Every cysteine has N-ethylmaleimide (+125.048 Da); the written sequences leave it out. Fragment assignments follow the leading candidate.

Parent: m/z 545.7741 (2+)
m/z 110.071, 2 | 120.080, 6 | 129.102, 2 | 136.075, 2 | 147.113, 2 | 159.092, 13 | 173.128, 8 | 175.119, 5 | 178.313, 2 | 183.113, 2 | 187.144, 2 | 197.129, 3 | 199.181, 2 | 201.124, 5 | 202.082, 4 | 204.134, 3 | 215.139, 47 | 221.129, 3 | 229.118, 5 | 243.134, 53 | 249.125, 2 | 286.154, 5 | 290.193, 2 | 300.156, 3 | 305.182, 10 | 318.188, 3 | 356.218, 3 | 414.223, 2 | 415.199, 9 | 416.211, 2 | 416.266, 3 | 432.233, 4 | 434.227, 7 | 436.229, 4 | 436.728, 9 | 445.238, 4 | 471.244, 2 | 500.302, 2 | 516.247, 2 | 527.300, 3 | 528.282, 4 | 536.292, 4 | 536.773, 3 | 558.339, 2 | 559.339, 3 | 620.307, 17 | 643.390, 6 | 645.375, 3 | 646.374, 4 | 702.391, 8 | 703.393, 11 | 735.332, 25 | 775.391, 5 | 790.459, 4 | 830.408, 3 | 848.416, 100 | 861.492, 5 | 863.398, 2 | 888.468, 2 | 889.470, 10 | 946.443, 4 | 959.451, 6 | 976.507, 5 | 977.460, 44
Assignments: 848.416 [y7]; 243.134 [b2]; 215.139 [a2]; 977.460 [y8]; 735.332 [y6]; 620.307 [y5]; 159.092 [imm W]; 305.182 [y3]; 415.199 [int(LDW)]; 434.227 [y4]; 959.451 [y8-H2O]; 229.118 [int(LD)]; 201.124 [int(LD-CO)]; 536.773 [parent-H2O²⁺]; 204.134 [y2]; 830.408 [y7-H2O]; 356.218 [b3]; 416.211 [y4-H2O]; 147.113 [y1]; 471.244 [b4]; 129.102 [y1-H2O]
Likeliest peptide: IQ(+0.98)LDWETGK - confident
Formula: C49H75N11O17 | Monoisotopic mass: 1089.5342 Da | Precursor mass error: -0.5 ppm | Explained intensity: 67% | Backbone bonds with an ion: 8 of 8 | Residues whose order the peaks leave open: none

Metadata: The study's record names Yarrowia lipolytica and Rhodotorula toruloides. The peptides result from digestion with trypsin. Note that fragmentation was by HCD.